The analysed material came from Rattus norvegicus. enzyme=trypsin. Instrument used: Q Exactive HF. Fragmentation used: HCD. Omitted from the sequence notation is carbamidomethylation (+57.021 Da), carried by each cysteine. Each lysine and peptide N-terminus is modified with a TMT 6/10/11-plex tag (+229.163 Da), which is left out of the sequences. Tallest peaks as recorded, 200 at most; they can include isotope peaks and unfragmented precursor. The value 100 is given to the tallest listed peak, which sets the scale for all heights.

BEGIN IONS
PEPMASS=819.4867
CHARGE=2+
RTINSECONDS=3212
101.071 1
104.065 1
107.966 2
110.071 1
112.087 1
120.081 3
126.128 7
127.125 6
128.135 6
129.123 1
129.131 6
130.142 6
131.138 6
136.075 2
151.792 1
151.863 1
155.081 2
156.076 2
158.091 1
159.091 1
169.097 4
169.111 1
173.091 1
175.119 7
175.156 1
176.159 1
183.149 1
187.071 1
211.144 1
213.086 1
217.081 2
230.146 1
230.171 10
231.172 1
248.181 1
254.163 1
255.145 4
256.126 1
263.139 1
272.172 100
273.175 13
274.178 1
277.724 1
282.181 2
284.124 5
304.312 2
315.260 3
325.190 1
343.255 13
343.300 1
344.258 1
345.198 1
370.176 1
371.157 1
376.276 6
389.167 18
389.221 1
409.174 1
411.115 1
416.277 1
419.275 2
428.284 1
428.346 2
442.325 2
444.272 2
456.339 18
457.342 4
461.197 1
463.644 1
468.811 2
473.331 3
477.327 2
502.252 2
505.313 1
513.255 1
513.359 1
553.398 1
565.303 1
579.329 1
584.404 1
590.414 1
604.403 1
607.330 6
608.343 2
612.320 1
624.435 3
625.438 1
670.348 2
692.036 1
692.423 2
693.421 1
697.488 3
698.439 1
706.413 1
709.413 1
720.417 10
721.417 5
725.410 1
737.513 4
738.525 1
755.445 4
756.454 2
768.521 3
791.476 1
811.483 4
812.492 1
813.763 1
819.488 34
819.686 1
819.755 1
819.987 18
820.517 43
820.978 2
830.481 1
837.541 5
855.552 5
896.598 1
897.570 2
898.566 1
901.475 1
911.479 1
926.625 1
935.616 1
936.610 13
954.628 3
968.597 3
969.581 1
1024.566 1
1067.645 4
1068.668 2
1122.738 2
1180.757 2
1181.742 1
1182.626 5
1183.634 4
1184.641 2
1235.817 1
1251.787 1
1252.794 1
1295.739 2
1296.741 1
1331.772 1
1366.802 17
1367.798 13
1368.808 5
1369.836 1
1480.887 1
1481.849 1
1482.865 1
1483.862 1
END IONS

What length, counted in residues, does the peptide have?
13 residues in total.

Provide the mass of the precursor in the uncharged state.
1636.959 Da, from (m/z − 1.00728) × 2.

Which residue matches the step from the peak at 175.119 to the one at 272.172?
Here the gap is 97.053, a match for proline (P) with its residue mass of 97.053.

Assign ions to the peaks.
y1 +R 175.12
y2 +P 272.17
y8 901.48
y11 +PAL 1182.63
y12 +L 1295.74
b1 +L 343.26
b2 +L 456.34
b3 +P 553.40
b4 +A 624.44
b5 +L 737.51
b7 +CA 968.60
b8 +V 1067.65
b9 +L 1180.76
b10 +A 1251.79
b11 +D 1366.80
y1-NH3 158.09
y2-H2O 254.16
y2-NH3 255.15
y3-NH3 370.18
a1 315.26
a2 428.35
parent++ 819.49
int PA 169.10
int LP-CO 183.15
int AD 187.07
int LP 211.14
int DP 213.09
int LPA 282.18
int ADP 284.12
int PALCAV 612.32
Imm-R-NH3 112.09
tag ion 230.17
tag reporter 126.13
tag reporter 127.13
tag reporter 128.14
tag reporter 129.13
tag reporter 130.14
tag reporter 131.14
tag ion iso1 231.17
y2 iso1 273.18
y2 iso2 274.18
b1 iso1 344.26
b2 iso1 457.34
b4 iso1 625.44
parent++ iso1 819.99
y11 iso1 1183.63
y11 iso2 1184.64
b10 iso1 1252.79
y12 iso1 1296.74
b11 iso1 1367.80
b11 iso2 1368.81

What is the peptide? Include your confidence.
LLPALCAVLADPR
Certainty: almost certain

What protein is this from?
Integrator complex assembly factor BRAT1 (Brat1, D3ZSM9), residues 8 to 20.